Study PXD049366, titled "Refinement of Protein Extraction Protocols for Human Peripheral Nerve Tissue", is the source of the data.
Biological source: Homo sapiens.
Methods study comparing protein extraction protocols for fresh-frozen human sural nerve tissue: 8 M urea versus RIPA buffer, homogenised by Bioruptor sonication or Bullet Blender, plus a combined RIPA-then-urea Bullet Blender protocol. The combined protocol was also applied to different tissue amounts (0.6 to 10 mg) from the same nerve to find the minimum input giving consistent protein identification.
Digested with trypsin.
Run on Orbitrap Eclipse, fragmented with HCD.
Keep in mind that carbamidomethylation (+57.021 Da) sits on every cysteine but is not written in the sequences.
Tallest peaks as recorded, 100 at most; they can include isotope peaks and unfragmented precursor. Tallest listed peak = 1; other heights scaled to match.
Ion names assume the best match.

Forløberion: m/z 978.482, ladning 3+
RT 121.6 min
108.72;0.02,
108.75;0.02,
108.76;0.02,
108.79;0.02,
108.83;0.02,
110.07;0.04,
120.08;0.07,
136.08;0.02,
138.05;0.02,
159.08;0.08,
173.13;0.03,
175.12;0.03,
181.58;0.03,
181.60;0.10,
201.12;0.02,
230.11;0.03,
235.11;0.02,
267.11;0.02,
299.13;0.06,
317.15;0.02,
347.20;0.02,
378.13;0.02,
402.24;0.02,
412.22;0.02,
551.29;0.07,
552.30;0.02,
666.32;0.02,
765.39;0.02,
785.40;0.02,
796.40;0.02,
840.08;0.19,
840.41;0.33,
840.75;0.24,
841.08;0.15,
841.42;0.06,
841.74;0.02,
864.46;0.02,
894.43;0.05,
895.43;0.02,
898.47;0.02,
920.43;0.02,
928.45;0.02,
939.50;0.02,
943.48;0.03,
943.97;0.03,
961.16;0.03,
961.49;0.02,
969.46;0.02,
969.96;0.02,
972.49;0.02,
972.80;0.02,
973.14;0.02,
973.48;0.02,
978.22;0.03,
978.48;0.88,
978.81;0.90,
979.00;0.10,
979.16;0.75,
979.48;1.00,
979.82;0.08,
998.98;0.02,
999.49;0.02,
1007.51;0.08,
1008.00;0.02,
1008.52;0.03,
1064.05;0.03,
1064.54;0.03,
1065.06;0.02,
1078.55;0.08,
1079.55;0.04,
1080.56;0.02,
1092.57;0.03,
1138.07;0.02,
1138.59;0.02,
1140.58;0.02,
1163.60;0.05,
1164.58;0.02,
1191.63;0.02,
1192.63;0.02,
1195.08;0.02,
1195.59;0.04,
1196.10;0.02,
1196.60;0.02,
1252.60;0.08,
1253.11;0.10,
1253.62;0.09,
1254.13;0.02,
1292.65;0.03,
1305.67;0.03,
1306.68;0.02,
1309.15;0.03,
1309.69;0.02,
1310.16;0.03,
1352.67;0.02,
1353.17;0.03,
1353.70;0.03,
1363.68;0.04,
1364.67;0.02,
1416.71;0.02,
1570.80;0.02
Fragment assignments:
imm(H)	110.07
imm(F)	120.08
b2	159.08
y1	175.12
b3	230.11
b4-18	299.13
b4	317.15
int(DDF)	378.13
b5-18	412.22
y5	551.29
y5 M+1	552.30
y6	666.32
y7	765.39
y8	894.43
y8 M+1	895.43
b9	920.43
b17^2	928.45
y17^2	943.48
y17^2 M+1	943.97
prec-18^3	972.49
prec-17^3	972.80
prec-17^3 M+1	973.14
prec^3	978.48
prec^3 M+1	978.81
y18-17^2	998.98
y9	1007.51
y9 M+1	1008.52
y19^2	1064.05
y19^2 M+1	1064.54
y10	1078.55
y10 M+1	1079.55
y10 M+2	1080.56
y11	1191.63
y11 M+1	1192.63
y21^2	1195.08
y21^2 M+1	1195.59
y21^2 M+2	1196.10
y21^2 M+3	1196.60
y22^2	1252.60
y22^2 M+1	1253.11
y22^2 M+2	1253.62
y22^2 M+3	1254.13
y12	1305.67
y12 M+1	1306.68
y23^2	1309.15
y24^2	1352.67
y24^2 M+1	1353.17
y26^2	1416.71
y14	1570.80
Rank 1: TGASIDDFIQSVEHQNIALEVDAFGTR 99%
PTMs: none; Elemental formula: C127H197N35O45; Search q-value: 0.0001; From protein: ABC-type organic anion transporter ABCA8 (ABCA8, O94911); Protein positions: 921-947; Taxon: Homo sapiens; Residues whose order the peaks leave open: D7-F8, S11-E13, H14-Q15, A23-T26